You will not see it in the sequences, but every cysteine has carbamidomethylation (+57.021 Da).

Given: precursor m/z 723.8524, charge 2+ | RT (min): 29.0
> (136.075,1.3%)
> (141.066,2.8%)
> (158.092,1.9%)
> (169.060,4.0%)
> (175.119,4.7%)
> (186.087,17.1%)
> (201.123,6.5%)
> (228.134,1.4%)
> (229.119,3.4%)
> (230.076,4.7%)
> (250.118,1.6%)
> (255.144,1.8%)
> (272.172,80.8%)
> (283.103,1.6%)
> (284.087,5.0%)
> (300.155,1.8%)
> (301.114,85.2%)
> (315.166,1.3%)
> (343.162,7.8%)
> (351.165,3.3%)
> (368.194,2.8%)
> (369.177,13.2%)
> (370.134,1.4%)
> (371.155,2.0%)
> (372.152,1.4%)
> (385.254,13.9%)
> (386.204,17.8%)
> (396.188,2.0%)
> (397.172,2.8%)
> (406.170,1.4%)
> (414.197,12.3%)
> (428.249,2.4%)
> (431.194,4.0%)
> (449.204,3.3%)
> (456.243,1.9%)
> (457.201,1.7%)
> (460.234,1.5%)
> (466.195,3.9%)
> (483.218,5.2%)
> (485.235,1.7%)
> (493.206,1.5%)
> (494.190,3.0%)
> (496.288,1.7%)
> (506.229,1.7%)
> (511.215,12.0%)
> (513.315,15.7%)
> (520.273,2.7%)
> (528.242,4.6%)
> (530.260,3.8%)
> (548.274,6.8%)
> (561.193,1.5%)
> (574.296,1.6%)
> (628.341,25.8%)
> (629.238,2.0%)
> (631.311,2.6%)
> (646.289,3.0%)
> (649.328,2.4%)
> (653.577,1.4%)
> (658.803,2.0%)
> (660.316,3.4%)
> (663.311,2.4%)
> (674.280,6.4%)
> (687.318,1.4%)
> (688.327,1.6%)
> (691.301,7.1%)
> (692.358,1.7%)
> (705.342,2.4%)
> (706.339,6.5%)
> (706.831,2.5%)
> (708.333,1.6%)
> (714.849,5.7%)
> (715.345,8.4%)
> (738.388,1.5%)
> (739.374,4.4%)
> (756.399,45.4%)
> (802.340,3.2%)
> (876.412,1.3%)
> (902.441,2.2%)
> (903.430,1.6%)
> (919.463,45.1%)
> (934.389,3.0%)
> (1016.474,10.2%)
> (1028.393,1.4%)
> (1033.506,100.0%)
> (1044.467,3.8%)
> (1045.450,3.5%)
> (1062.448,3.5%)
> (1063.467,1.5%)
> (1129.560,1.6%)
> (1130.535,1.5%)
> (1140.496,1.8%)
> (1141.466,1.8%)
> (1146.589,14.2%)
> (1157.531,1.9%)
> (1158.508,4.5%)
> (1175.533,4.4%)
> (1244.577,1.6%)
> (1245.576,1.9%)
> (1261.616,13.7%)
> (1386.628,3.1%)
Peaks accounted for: 136.075 -> immonium Y | 158.092 -> a(2) | 169.060 -> b(2)-NH3 | 175.119 -> y(1) | 186.087 -> b(2) | 201.123 -> internal DI-CO | 228.134 -> internal IN | 229.119 -> internal DI | 230.076 -> internal ND | 255.144 -> y(2)-NH3 | 272.172 -> y(2) | 283.103 -> b(3)-H2O | 284.087 -> b(3)-NH3 | 301.114 -> b(3) | 343.162 -> internal NDI | 372.152 -> internal QDQ | 385.254 -> y(3) | 386.204 -> a(4) | 396.188 -> b(4)-H2O | 397.172 -> b(4)-NH3 | 406.170 -> internal NYQ | 414.197 -> b(4) | 457.201 -> internal NDIN | 460.234 -> y(7)^2 | 485.235 -> internal QDQI | 496.288 -> y(4)-NH3 | 511.215 -> b(5)-NH3 | 513.315 -> y(4) | 528.242 -> b(5) | 628.341 -> y(5) | 631.311 -> y(10)^2 | 663.311 -> a(6) | 674.280 -> b(6)-NH3 | 688.327 -> y(11)^2 | 691.301 -> b(6) | 714.849 -> p-H2O^2 | 715.345 -> p-NH3^2 | 738.388 -> y(6)-H2O | 739.374 -> y(6)-NH3 | 756.399 -> y(6) | 802.340 -> b(7)-NH3 | 902.441 -> y(7)-NH3 | 919.463 -> y(7) | 934.389 -> b(8) | 1016.474 -> y(8)-NH3 | 1033.506 -> y(8) | 1062.448 -> b(9) | 1129.560 -> y(9)-NH3 | 1146.589 -> y(9) | 1157.531 -> b(10)-H2O | 1158.508 -> b(10)-NH3 | 1175.533 -> b(10) | 1261.616 -> y(10)
Call: ANDINYQDQIPR (high)
Formula: C61H95N19O22 | Cleavages seen: 11 of 11

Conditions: Experimental condition: run type: standard. Fragmentation was done with HCD. Origin: chemical peptide synthesis.